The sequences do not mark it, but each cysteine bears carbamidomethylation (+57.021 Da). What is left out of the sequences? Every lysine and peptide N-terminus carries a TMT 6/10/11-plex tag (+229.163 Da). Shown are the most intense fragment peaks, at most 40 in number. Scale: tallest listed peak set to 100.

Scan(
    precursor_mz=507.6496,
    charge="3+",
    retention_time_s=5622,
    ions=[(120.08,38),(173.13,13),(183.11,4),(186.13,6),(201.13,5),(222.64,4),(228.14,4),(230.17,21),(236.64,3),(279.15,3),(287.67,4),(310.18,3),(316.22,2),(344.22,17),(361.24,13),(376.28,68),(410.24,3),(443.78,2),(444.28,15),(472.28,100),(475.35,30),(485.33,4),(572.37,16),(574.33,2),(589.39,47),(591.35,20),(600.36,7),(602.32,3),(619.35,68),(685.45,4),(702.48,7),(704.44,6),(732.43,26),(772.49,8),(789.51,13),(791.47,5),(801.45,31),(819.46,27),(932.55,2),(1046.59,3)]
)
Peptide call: NQFLSLNVK, probability 99%
Formula: C64[13C]8H119N15[15N]2O18
Matched intensity: 92%
Backbone bonds with an ion: 8 of 8
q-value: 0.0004
Observed mass: 1519.927 Da
Annotated peaks:
120.08 → Imm-F
173.13 → int. LS-CO
183.11 → int. LS-H2O
201.13 → int. LS
228.14 → int. LN
230.17 → whole tag
316.22 → a1+
344.22 → b1+
376.28 → y1+
444.28 → a2+
472.28 → b2+
475.35 → y2+
572.37 → y3-NH3+
589.39 → y3+
591.35 → a3+
602.32 → b3-NH3+
619.35 → b3+
685.45 → y4-NH3+
702.48 → y4+
704.44 → a4+
732.43 → b4+
772.49 → y5-NH3+
789.51 → y5+
791.47 → a5+
801.45 → b5-H2O+
819.46 → b5+
932.55 → b6+
1046.59 → b7+

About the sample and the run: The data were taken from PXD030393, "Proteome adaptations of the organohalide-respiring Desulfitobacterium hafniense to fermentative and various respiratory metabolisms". Species sampled: Desulfitobacterium hafniense DCB-2. Sample details: strain: DCB-2; material: cells; extract: OFF-Gel peptide fraction; fraction: 12. The peptides come from proteins digested with trypsin. Acquisition: HCD on Orbitrap Fusion Lumos.